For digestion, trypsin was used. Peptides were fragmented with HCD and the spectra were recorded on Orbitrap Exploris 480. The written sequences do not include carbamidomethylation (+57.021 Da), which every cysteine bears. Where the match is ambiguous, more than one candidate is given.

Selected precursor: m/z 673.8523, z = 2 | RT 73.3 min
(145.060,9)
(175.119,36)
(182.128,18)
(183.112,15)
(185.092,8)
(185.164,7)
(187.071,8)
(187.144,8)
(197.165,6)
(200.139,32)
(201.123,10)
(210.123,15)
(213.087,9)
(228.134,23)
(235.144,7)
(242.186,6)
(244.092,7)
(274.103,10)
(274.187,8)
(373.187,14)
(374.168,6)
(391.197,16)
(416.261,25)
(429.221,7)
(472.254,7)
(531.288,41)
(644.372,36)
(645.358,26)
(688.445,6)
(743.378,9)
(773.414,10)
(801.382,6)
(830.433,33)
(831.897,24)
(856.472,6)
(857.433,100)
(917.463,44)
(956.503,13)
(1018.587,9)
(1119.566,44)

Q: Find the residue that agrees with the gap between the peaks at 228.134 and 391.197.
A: With a residue mass of 163.063, tyrosine (Y) matches the gap of 163.063.

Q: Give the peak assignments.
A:
175.119 y_1
185.092 PD-CO internal
200.139 a_2
210.123 b_2-H2O
213.087 PD internal
228.134 b_2
274.187 y_2
373.187 b_3-H2O
374.168 b_3-NH3
391.197 b_3
429.221 y_7++
472.254 b_4-H2O
645.358 y_5
857.433 y_7
956.503 y_8
1119.566 y_9

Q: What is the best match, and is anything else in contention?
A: QVYVPDIEEVR - 99%

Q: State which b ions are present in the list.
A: b2 and b3.

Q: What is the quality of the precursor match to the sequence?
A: The m/z should be 673.8512 in theory, so the error is +1.7 ppm.

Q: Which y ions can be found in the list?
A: y1, y2, y5, y7, y8 and y9.

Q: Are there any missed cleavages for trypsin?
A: Zero missed sites.